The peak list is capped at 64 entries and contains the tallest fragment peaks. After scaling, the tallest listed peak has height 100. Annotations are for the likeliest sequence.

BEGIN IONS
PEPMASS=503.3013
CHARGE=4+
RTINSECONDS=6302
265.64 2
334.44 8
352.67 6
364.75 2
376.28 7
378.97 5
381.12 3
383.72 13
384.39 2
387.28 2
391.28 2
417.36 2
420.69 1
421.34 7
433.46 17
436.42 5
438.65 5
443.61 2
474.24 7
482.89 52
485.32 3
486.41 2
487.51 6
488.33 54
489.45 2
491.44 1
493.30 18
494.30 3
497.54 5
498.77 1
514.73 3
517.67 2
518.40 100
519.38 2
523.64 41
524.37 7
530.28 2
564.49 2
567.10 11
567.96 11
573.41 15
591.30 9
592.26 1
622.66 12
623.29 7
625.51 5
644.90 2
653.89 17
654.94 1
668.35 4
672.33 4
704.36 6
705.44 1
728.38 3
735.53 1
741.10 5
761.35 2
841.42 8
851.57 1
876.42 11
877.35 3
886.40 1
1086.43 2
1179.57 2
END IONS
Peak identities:
y1 +K[TMT6plex] 376.28
y3 +PG 530.28
y3^2+ 265.64
y5^2+ +VH 383.72
y7^2+ +VV 482.89
y8^2+ +A 518.40
y10^2+ +DV 625.51
y11^2+ +G 653.89
b3 +[TMT6plex]-TPY 591.30
b4 +L 704.36
b5 +G 761.35
b6 +D 876.42
b7^2+ +V 488.33
b8^2+ +A 523.64
b9^2+ +V 573.41
b10^2+ +V 622.66
b11^2+ +V 672.33
b12^2+ +H 741.10
b8-H2O^2+ 514.73
y6^2+ or y2 433.46
b3 M+1 592.26
b4 M+1 705.44
b6 M+1 877.35
Putative peptide: [TMT6plex]-TPYLGDVAVVVHPGK[TMT6plex]
Estimated probability: 99%
PTMs: a TMT 6/10/11-plex tag on the N-terminus and a TMT 6/10/11-plex tag on K15
Molecular formula: C88[13C]8H154N20[15N]2O24
Calculated mass: 2009.1715 Da
Intensity explained: 70%
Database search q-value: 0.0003
Organism: Homo sapiens
Measured neutral mass: 2009.176 Da

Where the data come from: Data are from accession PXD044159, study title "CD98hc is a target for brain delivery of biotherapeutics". This sample is of Homo sapiens origin. Brain capillaries lysed in DDM buffer, sonicated, reduced/alkylated, TCA-precipitated, LysC/trypsin digested, TMT 10-plex labelled, pooled, high-pH reversed-phase fractionated into 8 fractions; LC-MS2/MS3 on Orbitrap Fusion. Proteolytic enzyme: trypsin. Measured on Orbitrap Fusion (CID). The fragment scans are low resolution (about ±0.5 m/z).